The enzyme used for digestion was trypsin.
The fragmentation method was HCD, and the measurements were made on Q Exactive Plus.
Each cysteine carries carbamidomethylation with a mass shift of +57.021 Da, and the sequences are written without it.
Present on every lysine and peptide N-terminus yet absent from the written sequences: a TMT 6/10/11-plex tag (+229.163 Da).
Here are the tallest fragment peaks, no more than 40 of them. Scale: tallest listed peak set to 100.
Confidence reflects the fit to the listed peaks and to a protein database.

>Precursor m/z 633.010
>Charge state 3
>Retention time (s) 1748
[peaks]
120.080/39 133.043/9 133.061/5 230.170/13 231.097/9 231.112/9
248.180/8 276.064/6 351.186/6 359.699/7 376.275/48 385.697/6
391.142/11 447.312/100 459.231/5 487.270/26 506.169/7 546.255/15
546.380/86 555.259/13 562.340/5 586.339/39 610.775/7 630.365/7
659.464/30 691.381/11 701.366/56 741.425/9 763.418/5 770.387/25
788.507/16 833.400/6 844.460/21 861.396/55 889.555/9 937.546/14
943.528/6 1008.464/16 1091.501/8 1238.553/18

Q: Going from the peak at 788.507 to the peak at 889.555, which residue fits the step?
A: The two peaks differ by 101.048; this matches threonine (T), residue mass 101.048.

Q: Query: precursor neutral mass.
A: 1896.008 Da, from (m/z − 1.00728) × 3.

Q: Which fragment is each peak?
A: 376.275 (y1) | 447.312 (y2) | 546.380 (y3) | 659.464 (y4) | 788.507 (y5) | 889.555 (y6) | 487.270 (b3) | 586.339 (b4) | 701.366 (b5) | 861.396 (b6) | 1008.464 (b7) | 1238.553 (b9) | 1091.501 (b8-18) | 833.400 (a6) | 231.097 (internal-TE) | 276.064 (internal-DC) | 120.080 (imm. F) | 133.043 (imm. C(cam)) | 230.170 (tag ion)

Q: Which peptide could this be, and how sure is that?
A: DAAVDCFTEIVAK
Conf.: confident, 99%

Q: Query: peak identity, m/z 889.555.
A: The ion y6 gives the peak at m/z 889.555; it corresponds to the last 6 residues (TEIVAK), charge 1+.

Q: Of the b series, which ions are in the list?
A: b3, b4, b5, b6, b7 and b9.

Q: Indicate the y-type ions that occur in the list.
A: y1, y2, y3, y4, y5 and y6.

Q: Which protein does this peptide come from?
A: Exportin-T (CTHT_0070330, G0SHK4, Chaetomium thermophilum), residues 255 to 267.